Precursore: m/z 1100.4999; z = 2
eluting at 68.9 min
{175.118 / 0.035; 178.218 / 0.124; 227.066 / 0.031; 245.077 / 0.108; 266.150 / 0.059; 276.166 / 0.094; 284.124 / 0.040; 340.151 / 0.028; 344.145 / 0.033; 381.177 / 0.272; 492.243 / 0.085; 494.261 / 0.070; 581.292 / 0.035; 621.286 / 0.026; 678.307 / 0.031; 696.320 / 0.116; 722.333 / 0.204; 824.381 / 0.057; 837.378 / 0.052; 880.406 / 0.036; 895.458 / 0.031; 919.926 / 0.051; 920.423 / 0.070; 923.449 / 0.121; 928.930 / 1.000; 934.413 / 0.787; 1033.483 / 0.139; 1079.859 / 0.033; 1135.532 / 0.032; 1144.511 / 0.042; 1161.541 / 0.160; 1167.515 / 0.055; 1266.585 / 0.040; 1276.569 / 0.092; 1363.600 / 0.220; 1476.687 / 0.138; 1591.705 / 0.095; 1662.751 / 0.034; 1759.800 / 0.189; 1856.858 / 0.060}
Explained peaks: y1 at 175.118, y2 at 276.166, y4 at 492.243, y5 at 621.286, y6 at 722.333, y8 at 934.413, y9 at 1033.483, y10 at 1161.541, y11 at 1276.569, y12 at 1363.600, y13 at 1476.687, y14 at 1591.705, y15 at 1662.751, y16 at 1759.800, y16^2 at 880.406, y17 at 1856.858, y17^2 at 928.930, b2 at 245.077, b3 at 344.145, b11 at 1167.515, b12 at 1266.585, y10-NH3 at 1144.511, y17-H2O^2 at 919.926, y17-NH3^2 at 920.423, b2-H2O at 227.066, int(PPA) at 266.150, int(PAD) at 284.124, int(PPAD) at 381.177, int(PPADL) at 494.261, int(PPADLS) at 581.292
Candidate peptides:
- EDVPPADLSDQVPDTESETR 0.99
Formula: C90H142N24O40
Precursor mass error: +1.7 ppm
Matched intensity: 87%
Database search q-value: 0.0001
Observed mass: 2198.985 Da
Stretches of unproven order: E1-D2, P13-D14, S17-E18

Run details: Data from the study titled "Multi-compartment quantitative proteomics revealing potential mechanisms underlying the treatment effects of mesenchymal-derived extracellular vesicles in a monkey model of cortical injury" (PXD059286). Taxon: Macaca mulatta. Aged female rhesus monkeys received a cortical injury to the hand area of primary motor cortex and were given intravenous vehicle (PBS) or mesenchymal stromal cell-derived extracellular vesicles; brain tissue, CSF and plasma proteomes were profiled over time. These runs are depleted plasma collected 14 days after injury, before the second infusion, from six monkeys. Conditions of this sample: material: depleted plasma; health: cortical injury of primary motor cortex; time: 14 days after injury (before second infusion). Digestion enzyme: trypsin. Precursors were fragmented using HCD; instrument: Orbitrap Fusion Lumos.